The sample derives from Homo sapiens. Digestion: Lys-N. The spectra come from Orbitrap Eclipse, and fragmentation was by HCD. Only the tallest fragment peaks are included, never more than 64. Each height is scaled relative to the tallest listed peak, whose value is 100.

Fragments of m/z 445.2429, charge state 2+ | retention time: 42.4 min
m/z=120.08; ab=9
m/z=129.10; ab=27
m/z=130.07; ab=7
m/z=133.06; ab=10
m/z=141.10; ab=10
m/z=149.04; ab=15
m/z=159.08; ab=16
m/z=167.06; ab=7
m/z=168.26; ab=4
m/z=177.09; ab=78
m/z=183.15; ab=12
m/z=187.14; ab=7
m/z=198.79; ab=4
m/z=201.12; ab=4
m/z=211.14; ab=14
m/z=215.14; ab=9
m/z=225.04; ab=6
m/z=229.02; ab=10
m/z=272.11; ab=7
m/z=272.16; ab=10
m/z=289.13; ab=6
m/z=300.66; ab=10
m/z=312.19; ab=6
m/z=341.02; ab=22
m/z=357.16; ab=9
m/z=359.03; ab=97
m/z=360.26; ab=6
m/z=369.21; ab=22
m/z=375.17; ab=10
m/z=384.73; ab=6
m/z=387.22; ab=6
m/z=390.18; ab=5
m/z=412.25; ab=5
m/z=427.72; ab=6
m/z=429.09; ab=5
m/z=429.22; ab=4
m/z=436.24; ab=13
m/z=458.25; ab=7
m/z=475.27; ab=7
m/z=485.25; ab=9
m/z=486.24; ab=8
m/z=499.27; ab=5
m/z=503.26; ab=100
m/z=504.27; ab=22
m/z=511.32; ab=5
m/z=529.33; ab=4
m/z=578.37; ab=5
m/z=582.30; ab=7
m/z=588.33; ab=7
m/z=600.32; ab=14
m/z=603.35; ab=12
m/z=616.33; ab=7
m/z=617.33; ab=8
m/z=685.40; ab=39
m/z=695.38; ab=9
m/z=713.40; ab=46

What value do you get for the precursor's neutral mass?
888.471 Da, where the mass equals 2 times (m/z − 1.00728).

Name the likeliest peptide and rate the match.
KC[Carbamidomethyl]TLPLTG, probability 0.99

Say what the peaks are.
y(2): 177.09
y(4): 387.22
b(2): 289.13
b(3): 390.18
b(4): 503.26
b(5): 600.32
b(5) 2+: 300.66
b(6): 713.40
y(2)-H2O: 159.08
y(3)-H2O: 272.16
y(4)-H2O: 369.21
b(2)-NH3: 272.11
b(4)-H2O: 485.25
b(4)-NH3: 486.24
b(5)-H2O: 582.30
b(6)-H2O: 695.38
a(4): 475.27
a(6): 685.40
precursor-H2O 2+: 436.24
int(LP-CO): 183.15
int(TL-CO): 187.14
int(LP): 211.14
int(TL): 215.14
int(TLP): 312.19
int(C[Carbamidomethyl]TL-H2O): 357.16
int(C[Carbamidomethyl]TL): 375.17

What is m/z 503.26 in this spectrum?
The m/z 503.26 peak is b(4), meaning the first 4 residues (KCTL), charge 1+.

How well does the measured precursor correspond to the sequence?
Since the calculated m/z is 445.2442, the error works out to -3.0 ppm.